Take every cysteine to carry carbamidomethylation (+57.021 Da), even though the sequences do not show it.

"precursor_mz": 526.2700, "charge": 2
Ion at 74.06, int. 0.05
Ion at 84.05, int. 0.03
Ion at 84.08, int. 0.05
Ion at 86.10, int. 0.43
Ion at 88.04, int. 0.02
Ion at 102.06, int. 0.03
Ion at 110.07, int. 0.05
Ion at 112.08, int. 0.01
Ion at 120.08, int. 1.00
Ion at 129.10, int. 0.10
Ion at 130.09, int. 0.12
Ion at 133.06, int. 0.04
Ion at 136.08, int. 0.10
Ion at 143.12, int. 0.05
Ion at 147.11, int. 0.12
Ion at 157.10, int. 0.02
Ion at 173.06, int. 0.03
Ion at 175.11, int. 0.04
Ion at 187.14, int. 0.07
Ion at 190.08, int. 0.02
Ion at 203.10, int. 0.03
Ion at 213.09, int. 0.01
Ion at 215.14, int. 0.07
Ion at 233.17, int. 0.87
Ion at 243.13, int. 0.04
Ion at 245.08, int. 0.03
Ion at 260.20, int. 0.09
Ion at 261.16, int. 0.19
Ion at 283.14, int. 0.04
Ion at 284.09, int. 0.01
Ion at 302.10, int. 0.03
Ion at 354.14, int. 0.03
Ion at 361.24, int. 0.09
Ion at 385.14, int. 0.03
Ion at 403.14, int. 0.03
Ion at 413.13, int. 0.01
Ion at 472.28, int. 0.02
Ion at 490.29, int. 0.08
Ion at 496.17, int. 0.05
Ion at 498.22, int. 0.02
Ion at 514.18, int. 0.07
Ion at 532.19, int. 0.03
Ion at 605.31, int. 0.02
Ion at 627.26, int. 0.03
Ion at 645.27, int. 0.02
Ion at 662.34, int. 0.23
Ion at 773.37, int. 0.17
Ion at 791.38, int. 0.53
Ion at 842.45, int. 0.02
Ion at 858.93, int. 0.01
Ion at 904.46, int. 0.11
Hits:
1. FLEGDETLK (firm, 99%)
Elemental formula: C47H74N10O17
Monoisotopic mass: 1050.5233 Da
Mass error: +2.0 ppm
Share of listed intensity explained: 86%
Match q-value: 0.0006
Protein match: Fe2OG dioxygenase domain-containing protein (SMACR_02180, A0A8S8ZYS7)
Neutral mass: 1050.525 Da
Peaks accounted for: 74.06 Imm-T, 84.05 Imm-E-H2O, 84.08 Imm-K-NH3, 86.10 Imm-L/I, 88.04 Imm-D, 102.06 Imm-E, 120.08 Imm-F, 129.10 y1-H2O+, 130.09 y1-NH3+, 147.11 y1+, 173.06 GD internal, 187.14 TL-CO internal, 215.14 TL internal, 233.17 a2+, 243.13 LE internal, 245.08 DE internal, 260.20 y2+, 261.16 b2+, 284.09 EGD-H2O internal, 302.10 EGD internal, 361.24 y3+, 403.14 GDET internal, 472.28 y4-H2O+, 490.29 y4+, 605.31 y5+, 662.34 y6+, 773.37 y7-H2O+, 791.38 y7+, 904.46 y8+

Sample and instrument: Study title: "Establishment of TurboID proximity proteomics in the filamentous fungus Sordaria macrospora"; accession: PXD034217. Biological source: Sordaria macrospora. Sample details: material: mycelium; medium: Sordaria Westergaard's medium with 50 nM biotin and 40 mg/L arginine; time: 4 days growth; treatment: biotin boost 10 µM, 30 min; extract: biotin affinity purification (Strep-Tactin). Digestion was done with trypsin. Acquired on Q Exactive HF. The peak lists were processed by MaxQuant, which moves fragments of known charge to their 1+ m/z.